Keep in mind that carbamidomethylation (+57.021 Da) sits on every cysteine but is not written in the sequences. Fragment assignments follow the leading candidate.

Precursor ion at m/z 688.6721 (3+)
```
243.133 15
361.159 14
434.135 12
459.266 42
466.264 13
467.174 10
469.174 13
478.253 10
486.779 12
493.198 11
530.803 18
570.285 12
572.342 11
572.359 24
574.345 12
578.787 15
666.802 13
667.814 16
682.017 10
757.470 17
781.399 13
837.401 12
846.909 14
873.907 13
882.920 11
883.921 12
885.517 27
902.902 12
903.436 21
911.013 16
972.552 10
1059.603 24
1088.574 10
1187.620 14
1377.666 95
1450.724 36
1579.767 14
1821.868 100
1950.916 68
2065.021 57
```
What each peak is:
b2 243.13
y5 459.27
y11^2 486.78
y6 572.36
y8 757.47
y16-H2O^2 781.40
y18-H2O^2 873.91
y18^2 882.92
y10 885.52
y11 972.55
y12 1059.60
y15 1450.72
y16 1579.77
y19 1821.87
y20 1950.92
Candidates, best first:
1. LEGGQEDFESSGAGKIGLGGR: 0.99
PTMs: none | Monoisotopic mass: 2062.9920 Da | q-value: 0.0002 | Protein match: Keratin, type I cytoskeletal 9 (KRT9, P35527) | Organism: Homo sapiens | Observed mass: 2062.994 Da | Peptide ends: one end was not made by the enzyme | Order taken from the database: G4-Q5, D7-E9, G12-A13, G14-K15, G17-R21

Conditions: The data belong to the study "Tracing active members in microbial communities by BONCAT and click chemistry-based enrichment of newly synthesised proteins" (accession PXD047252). Organisms in this study: Saccharomyces cerevisiae and Escherichia coli str. K-12 substr. W3110. Conditions of this sample: extract: newly synthesised protein eluate (amino acid-blocked streptavidin beads). Digestion enzyme: trypsin. Data acquired on Bruker Daltonics timsTOF series.